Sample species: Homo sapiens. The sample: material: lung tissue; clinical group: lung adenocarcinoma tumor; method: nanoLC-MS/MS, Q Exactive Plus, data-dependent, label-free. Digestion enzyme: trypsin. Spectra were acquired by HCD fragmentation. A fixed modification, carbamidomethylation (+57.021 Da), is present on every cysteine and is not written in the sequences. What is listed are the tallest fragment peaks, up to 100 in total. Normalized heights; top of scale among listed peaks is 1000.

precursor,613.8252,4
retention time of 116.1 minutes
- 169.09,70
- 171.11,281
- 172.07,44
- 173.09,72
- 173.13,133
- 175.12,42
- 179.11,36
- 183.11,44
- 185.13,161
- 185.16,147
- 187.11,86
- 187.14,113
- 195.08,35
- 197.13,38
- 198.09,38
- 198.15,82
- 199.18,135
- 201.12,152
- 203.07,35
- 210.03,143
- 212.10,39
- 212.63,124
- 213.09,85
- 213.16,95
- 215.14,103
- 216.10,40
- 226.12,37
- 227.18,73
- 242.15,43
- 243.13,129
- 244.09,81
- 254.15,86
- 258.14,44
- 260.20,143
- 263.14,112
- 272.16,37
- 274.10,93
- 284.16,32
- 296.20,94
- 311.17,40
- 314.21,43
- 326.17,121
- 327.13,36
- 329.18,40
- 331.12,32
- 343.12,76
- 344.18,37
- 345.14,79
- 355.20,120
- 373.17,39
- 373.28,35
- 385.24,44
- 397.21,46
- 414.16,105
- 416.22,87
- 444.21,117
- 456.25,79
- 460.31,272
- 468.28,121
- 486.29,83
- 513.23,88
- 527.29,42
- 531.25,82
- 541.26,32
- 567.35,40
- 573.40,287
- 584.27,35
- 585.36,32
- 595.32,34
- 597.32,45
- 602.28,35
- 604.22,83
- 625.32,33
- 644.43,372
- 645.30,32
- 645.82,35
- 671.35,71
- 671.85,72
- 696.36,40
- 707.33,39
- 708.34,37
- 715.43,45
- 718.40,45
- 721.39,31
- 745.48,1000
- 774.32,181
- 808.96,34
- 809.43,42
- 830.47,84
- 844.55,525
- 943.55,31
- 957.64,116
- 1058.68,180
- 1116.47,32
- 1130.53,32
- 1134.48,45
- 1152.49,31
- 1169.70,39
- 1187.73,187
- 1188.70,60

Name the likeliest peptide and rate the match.
AVSDASAGDYGSAIETLVTAISLIK
How sure: confident
Alternative assignments: none close

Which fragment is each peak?
y2 = 260.20 | y3 = 373.28 | y3^2 = 187.14 | y4 = 460.31 | y5 = 573.40 | y6 = 644.43 | y7 = 745.48 | y8 = 844.55 | y9 = 957.64 | y10 = 1058.68 | y11 = 1187.73 | b2 = 171.11 | b3 = 258.14 | b4 = 373.17 | b5 = 444.21 | b6 = 531.25 | b7 = 602.28 | b9 = 774.32 | b13 = 1152.49 | y6-NH3^2 = 314.21 | y11-H2O = 1169.70 | y11-H2O^2 = 585.36 | b6-H2O = 513.23 | b13-H2O = 1134.48 | TA internal = 173.09 | VT-CO internal = 173.13 | VT-H2O internal = 183.11 | AI internal = 185.13 | LV-CO internal = 185.16 | VS internal = 187.11 | TL-H2O internal = 197.13 | SAG-H2O internal = 198.09 | LI-CO internal = 199.18 | VT internal = 201.12 | SD internal = 203.07 | LV internal = 213.16 | TL internal = 215.14 | SAG internal = 216.10 | LI internal = 227.18 | IE internal = 243.13 | AGD internal = 244.09 | SAI-H2O internal = 254.15 | SAI internal = 272.16 | SDA internal = 274.10 | IET-H2O internal = 326.17 | GSAI internal = 329.18 | SAGD internal = 331.12 | IET internal = 344.18 | DASA internal = 345.14 | LVTA internal = 385.24

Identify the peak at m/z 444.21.
What appears at m/z 444.21 is b5, namely the first 5 residues (AVSDA), charge 1+.

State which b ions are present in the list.
b2, b3, b4, b5, b6, b7, b9 and b13.

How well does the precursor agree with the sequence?
The deviation from the calculated m/z of 613.8259 is -1.1 ppm.